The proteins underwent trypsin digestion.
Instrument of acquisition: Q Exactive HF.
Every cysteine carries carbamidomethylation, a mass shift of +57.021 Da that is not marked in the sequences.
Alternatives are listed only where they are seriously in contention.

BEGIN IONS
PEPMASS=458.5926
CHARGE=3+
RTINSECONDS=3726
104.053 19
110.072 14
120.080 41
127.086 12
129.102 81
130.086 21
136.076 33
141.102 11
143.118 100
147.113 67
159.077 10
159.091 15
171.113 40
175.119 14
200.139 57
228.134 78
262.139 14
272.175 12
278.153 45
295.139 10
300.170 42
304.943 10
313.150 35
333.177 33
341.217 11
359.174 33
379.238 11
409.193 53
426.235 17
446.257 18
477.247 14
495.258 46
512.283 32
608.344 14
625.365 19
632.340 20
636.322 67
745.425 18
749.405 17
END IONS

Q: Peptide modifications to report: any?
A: No, none.

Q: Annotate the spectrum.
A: 147.113 -> y(1) +K, 278.153 -> y(2) +M, 409.193 -> y(3) +M, 636.322 -> y(5) +NI, 749.405 -> y(6) +L, 200.139 -> b(2) +KA, 512.283 -> b(5) +PTN, 625.365 -> b(6) +L, 129.102 -> y(1)-18, 130.086 -> y(1)-17, 495.258 -> b(5)-17, 608.344 -> b(6)-17, 295.139 -> int PTN-18, 313.150 -> int PTN, 341.217 -> int NLL, 359.174 -> int NIM, 426.235 -> int PTNL, 104.053 -> immonium M

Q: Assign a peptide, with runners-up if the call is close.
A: KAPTNLLNIMMK, probability 0.99